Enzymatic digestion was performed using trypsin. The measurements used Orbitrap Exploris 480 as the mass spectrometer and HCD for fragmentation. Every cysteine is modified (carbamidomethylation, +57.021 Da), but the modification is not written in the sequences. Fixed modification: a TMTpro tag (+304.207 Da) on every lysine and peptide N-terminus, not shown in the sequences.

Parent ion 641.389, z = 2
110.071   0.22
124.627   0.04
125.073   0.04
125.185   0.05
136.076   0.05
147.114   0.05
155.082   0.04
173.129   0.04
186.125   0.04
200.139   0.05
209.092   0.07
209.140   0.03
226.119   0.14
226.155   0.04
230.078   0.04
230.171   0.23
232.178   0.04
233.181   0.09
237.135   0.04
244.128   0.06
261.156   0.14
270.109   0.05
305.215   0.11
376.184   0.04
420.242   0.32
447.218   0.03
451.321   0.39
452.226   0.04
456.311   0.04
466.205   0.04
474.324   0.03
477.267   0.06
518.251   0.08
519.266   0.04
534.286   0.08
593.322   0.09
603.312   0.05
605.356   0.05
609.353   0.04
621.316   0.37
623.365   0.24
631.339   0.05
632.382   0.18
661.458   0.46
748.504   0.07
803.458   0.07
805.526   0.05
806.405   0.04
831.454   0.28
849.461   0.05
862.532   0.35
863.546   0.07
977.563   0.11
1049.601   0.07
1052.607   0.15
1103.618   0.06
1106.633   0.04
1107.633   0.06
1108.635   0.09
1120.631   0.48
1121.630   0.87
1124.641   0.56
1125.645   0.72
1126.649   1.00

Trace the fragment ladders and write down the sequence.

Since the precursor at m/z 641.389 has charge 2+, its neutral mass is 1280.763 Da.

The y series goes from the C-terminus, and its starting value is water plus a proton (19.018):
y1 451.321: +432.303 = K(+304.21)
y3 661.458: +210.137 = possibly L/I + P (order not shown)
y(n) 862.532: +201.074 = possibly N + S (order not shown)
Difference between MH+ and the last y ion: 419.24 = D with the terminal +304.21

b series, N-terminal end first, starting from the mass of a proton (1.007):
b1 420.242: +419.235 = D with the terminal +304.21
b2 477.267: +57.025 = G
b3 534.286: +57.019 = G
b4 621.316: +87.030 = S
b6 831.454: +210.138 = possibly L/I + P (order not shown)
From the final b ion to the whole peptide (MH+ minus water): 432.31 = K(+304.21)

From these steps alone: DGGS{210.138}K.

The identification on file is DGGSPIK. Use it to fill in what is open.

Gap 210.138 -> PI (210.137)
Calculated mass 1280.759 Da; observed 1280.763 Da.

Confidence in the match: very high
Ion assignments:
  305.215 intact tag
  420.242 b1
  451.321 y1
  477.267 b2
  534.286 b3
  593.322 a4
  603.312 b4-H2O
  621.316 b4
  632.382 precursor-H2O++
  661.458 y3
  803.458 a6
  831.454 b6
  862.532 y6
  863.546 y6 isotope